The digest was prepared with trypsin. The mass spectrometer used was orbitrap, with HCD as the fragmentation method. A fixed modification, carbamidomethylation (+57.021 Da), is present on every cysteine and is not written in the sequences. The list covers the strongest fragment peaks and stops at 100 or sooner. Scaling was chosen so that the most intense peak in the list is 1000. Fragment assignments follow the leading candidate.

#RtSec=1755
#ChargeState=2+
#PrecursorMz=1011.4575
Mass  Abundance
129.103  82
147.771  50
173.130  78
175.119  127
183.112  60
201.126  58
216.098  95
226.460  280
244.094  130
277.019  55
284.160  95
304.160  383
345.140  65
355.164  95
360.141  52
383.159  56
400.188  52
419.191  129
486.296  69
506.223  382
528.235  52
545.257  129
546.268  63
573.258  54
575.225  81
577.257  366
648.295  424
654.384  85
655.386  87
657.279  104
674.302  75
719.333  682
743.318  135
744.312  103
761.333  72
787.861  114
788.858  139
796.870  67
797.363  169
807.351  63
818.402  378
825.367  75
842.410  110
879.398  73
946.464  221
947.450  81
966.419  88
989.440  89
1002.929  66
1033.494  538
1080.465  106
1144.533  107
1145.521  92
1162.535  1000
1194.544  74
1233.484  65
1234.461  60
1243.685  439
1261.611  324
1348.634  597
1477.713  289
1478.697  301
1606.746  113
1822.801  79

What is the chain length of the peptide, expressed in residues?
A total of 19 residues.

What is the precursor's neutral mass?
Neutral mass: 2020.900 Da; formula: (m/z − 1.00728) × 2.

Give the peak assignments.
{"1162.535": "y11", "719.333": "y7", "1348.634": "y13", "1033.494": "y10", "648.295": "y6", "304.160": "y2", "506.223": "y4", "818.402": "y8", "577.257": "y5", "1261.611": "y12", "946.464": "y9", "743.318": "b7-H2O", "244.094": "internal-NE", "419.191": "y3", "545.257": "b5", "175.119": "y1", "1606.746": "y15", "1144.533": "y11-H2O", "657.279": "b6-NH3", "744.312": "b7-NH3", "284.160": "b3-H2O", "216.098": "internal-TN", "1145.521": "y11-NH3", "989.440": "b9", "173.130": "a2", "674.302": "b6", "761.333": "b7", "345.140": "internal-TNE", "183.112": "b2-H2O", "201.126": "b2", "573.258": "y11-NH3++", "528.235": "b5-NH3"}

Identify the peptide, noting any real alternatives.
{"VTTNEESVESQVAAASDER": "highly likely"}